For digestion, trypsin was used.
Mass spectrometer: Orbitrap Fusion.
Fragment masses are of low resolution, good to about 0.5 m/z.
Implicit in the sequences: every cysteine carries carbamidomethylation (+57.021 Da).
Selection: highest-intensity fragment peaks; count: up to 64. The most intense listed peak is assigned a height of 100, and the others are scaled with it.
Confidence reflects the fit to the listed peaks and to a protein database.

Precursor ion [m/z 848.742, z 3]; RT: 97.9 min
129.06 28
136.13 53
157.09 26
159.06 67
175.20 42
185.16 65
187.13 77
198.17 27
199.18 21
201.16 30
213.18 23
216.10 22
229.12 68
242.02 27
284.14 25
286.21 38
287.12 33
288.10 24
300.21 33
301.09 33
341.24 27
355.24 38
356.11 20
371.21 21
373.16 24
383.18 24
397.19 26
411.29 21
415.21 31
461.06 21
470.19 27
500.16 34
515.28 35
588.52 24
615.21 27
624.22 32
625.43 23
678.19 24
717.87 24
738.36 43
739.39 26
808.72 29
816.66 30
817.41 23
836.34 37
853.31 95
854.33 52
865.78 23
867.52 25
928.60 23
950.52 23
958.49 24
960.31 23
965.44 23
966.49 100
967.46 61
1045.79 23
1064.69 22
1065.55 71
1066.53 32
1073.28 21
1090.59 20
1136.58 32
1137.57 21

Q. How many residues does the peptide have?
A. Number of residues: 24.

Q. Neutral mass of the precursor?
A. That works out to 2543.204 Da: (m/z − 1.00728) × 3.

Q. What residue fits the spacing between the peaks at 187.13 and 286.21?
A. Delta = 99.08; match: valine (V) (residue mass 99.07).

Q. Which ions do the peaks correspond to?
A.
175.20,y(1)
284.14,y(5)^2
624.22,y(6)
738.36,y(7)
853.31,y(8)
966.49,y(9)
1065.55,y(10)
1136.58,y(11)
187.13,b(2)
286.21,b(3)
415.21,b(4)
928.60,b(9)
157.09,y(1)-H2O
397.19,b(4)-H2O
159.06,a(2)
136.13,Y immonium
739.39,y(7)+i
854.33,y(8)+i
967.46,y(9)+i
1066.53,y(10)+i
1137.57,y(11)+i

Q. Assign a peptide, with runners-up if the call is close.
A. SVVELEDGVYESTAVIDNGSFGTR (99%)

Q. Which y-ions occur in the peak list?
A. y1, y5, y6, y7, y8, y9, y10 and y11.

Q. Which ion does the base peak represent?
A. The signal at m/z 966.49 is annotated y(9): the last 9 residues (IDNGSFGTR), charge 1+.